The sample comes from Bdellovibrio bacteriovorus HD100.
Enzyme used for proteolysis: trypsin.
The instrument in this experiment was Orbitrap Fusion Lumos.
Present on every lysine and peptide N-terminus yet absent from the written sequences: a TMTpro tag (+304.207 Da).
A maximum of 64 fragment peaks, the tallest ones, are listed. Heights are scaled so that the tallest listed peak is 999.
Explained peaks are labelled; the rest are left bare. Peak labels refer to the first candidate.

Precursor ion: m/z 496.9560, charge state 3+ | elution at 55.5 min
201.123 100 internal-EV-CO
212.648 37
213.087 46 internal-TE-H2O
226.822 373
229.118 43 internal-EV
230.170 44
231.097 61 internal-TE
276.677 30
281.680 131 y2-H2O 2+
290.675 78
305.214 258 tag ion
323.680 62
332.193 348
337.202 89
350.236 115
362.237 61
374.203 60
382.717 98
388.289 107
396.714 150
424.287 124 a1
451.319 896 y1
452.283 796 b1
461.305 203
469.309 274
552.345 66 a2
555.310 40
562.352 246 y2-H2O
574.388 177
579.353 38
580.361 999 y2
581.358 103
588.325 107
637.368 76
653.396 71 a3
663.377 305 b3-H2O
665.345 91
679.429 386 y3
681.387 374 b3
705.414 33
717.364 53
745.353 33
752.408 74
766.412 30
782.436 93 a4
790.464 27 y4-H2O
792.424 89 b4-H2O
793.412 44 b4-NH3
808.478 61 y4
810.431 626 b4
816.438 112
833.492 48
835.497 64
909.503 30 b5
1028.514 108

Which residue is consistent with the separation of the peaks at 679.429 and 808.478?
Subtraction gives 129.049, which matches the residue mass of glutamate (E) (129.043).

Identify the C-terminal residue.
That is lysine (K).

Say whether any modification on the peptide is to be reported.
No modification to report.

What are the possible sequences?
FQTEVEK (firm)

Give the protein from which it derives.
Ribosomal RNA small subunit methyltransferase H (rsmH, P62469), residues 96 to 102.